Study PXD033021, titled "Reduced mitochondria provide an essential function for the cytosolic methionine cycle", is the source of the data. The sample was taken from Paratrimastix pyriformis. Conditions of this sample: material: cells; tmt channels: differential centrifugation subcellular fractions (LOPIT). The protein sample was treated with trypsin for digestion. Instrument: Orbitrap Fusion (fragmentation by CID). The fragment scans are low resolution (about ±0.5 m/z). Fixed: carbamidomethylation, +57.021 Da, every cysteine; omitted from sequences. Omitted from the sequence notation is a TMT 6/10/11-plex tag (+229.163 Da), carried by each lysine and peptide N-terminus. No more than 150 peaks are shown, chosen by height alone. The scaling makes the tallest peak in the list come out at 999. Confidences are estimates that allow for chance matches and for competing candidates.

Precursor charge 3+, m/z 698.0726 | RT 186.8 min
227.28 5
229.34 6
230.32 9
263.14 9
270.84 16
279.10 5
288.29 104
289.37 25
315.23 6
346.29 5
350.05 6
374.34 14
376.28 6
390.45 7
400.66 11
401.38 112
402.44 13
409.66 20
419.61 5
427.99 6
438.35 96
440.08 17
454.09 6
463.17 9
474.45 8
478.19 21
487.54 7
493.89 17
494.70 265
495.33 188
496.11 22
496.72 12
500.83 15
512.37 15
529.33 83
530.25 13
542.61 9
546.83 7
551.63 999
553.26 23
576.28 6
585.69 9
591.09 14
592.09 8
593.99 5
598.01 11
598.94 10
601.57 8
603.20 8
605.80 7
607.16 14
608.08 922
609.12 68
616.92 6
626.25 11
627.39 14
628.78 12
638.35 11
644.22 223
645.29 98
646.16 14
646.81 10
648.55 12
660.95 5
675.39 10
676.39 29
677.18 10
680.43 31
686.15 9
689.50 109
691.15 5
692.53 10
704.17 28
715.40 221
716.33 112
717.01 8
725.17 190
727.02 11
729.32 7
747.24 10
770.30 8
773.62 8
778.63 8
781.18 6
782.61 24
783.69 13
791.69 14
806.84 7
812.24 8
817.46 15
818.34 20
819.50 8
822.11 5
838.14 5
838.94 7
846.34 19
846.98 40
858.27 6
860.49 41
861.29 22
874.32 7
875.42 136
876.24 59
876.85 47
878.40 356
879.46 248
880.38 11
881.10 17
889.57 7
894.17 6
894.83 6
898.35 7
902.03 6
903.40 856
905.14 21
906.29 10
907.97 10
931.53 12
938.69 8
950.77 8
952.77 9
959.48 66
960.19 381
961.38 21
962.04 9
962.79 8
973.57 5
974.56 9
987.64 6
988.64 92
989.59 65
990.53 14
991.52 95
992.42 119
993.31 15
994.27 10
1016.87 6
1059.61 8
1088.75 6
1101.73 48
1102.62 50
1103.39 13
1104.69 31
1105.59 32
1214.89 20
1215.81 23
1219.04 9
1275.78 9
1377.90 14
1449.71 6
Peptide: VAFEAAGLLLYADQILR
Match confidence: confident, 99%
Next best: none found
PTMs: only the fixed ones | Chemical formula: C95[13C]4H159N22[15N]O26 | Calculated monoisotopic mass: 2091.1931 Da | Mass error: +1.4 ppm | Bonds covered: 11 of 16 | Protein: Uncharacterized protein (PAPYR_7483, A0ABQ8UD57)
Ion assignments: 288.29 y(2); 401.38 y(3); 529.33 y(4); 644.22 y(5); 715.40 y(6); 878.40 y(7); 991.52 y(8); 1104.69 y(9); 553.26 y(9)++; 676.39 b(4); 875.42 b(7); 438.35 b(7)++; 988.64 b(8); 494.70 b(8)++; 1101.73 b(9); 551.63 b(9)++; 1214.89 b(10); 608.08 b(10)++; 689.50 b(11)++; 725.17 b(12)++; 782.61 b(13)++; 903.40 b(15)++; 959.48 b(16)++; 860.49 y(7)-H2O; 680.43 b(11)-H2O++; 402.44 y(3) isotope; 530.25 y(4) isotope; 645.29 y(5) isotope; 716.33 y(6) isotope; 861.29 y(7)-H2O isotope; 876.24 b(7) isotope; 879.46 y(7) isotope; 989.59 b(8) isotope